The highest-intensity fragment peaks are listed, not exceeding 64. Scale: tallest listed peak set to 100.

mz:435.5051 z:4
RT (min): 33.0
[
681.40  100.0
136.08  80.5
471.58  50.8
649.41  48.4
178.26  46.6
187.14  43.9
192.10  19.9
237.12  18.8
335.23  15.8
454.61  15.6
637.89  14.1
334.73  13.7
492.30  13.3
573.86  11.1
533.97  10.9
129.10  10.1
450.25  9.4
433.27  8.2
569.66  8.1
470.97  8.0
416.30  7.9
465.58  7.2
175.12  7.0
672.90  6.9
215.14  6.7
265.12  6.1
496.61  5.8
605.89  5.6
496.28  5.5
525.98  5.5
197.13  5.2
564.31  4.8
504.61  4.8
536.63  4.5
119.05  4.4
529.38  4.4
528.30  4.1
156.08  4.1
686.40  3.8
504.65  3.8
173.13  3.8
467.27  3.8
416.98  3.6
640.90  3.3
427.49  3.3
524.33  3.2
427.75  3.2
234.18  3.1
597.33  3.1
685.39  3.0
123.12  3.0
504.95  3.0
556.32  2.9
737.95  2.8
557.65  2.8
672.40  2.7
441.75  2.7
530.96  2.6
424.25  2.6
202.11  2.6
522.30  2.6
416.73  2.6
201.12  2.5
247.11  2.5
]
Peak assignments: 681.40 y11++, 136.08 imm Y, 649.41 y11-CH4SO++, 187.14 int. TI-CO, 237.12 a2, 454.61 y11+++, 637.89 y10++, 492.30 y12+++, 573.86 y9++, 416.30 y3, 175.12 y1, 672.90 y11-NH3++, 215.14 int. TI, 265.12 b2, 605.89 y10-CH4SO++, 525.98 y13+++, 197.13 int. TI-H2O, 529.38 y4, 173.13 int. IS-CO, 524.33 y8++, 737.95 y12++, 672.40 y11-H2O++, 522.30 b13+++, 201.12 int. IS, 247.11 b2-H2O
Possible identities:
#1 YTISQVRSM(ox)KILKR: 0.99
Modified residues: oxidation on M9
Formula: C76H135N23O21S
Calculated mass: 1737.9924 Da
Backbone bonds with an ion: 9 of 13
Source protein: Olfactomedin-like protein 3 (OLFML3, Q9NRN5)
Position in protein: 137-150
Organism: Homo sapiens
Observed mass: 1737.991 Da
Order not shown by the fragments: R7-K10, L12-K13

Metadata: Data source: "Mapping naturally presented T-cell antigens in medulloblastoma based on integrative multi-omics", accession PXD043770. The material is from Homo sapiens. Immunopeptidomics atlas of medulloblastoma: HLA class I and class II peptides were immunoprecipitated from tumors of patients and sequenced by LC-MS/MS to find tumor-associated antigens, compared against a benign immunopeptidome database and integrated with transcriptomic and epigenetic data. Each tumor gives HLA class I and, for some, class II eluates, often with repeated injections. Recorded for this sample: material: brain tumor tissue; clinical group: medulloblastoma; extract: HLA class II immunoprecipitation (Tü39 and L243). Proteolytic digestion was not part of the sample preparation. Fragmentation: HCD; instrument: Orbitrap Fusion Lumos.